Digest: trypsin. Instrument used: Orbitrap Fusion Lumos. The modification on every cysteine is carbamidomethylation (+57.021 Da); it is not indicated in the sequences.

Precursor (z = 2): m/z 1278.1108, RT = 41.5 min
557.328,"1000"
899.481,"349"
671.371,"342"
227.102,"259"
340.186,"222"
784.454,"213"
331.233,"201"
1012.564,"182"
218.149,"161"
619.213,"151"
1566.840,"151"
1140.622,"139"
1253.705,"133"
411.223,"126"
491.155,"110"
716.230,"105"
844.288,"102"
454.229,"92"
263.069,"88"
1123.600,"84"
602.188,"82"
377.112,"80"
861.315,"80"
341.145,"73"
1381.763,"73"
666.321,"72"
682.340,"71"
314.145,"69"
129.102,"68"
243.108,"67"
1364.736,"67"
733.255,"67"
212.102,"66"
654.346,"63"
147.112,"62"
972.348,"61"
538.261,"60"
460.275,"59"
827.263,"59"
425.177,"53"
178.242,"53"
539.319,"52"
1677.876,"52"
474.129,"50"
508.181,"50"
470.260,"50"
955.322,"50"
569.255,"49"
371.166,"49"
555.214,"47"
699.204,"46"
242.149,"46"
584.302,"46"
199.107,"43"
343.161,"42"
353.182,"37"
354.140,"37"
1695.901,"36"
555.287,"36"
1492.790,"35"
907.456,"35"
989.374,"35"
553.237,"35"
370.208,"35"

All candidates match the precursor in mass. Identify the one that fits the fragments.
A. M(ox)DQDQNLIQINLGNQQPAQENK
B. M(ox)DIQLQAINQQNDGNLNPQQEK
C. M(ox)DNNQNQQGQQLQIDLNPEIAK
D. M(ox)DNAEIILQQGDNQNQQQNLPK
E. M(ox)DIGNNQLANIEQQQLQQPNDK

C fits best.

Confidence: 99%
Labelled peaks: 129.102 y1-H2O+; 147.112 y1+; 199.107 internal PE-CO; 212.102 internal NP; 218.149 y2+; 227.102 internal PE; 242.149 internal QL; 243.108 internal NQ; 263.069 b2+; 314.145 internal QQG; 331.233 y3+; 340.186 internal PEI; 341.145 internal NPE; 343.161 internal DLN; 370.208 internal QQL; 371.166 internal QNQ; 377.112 b3+; 411.223 internal PEIA; 454.229 internal LNPE; 460.275 y4+; 470.260 internal LQID; 474.129 b4-NH3+; 491.155 b4+; 539.319 y5-H2O+; 555.214 b5-CH4SO+; 557.328 y5+; 602.188 b5-NH3+; 619.213 b5+; 654.346 y6-NH3+; 671.371 y6+; 716.230 b6-NH3+; 733.255 b6+; 784.454 y7+; 844.288 b7-NH3+; 861.315 b7+; 899.481 y8+; 972.348 b8-NH3+; 989.374 b8+; 1012.564 y9+; 1123.600 y10-NH3+; 1140.622 y10+; 1253.705 y11+; 1364.736 y12-NH3+; 1381.763 y12+; 1492.790 y13-NH3+; 1566.840 y14+; 1677.876 y15-NH3+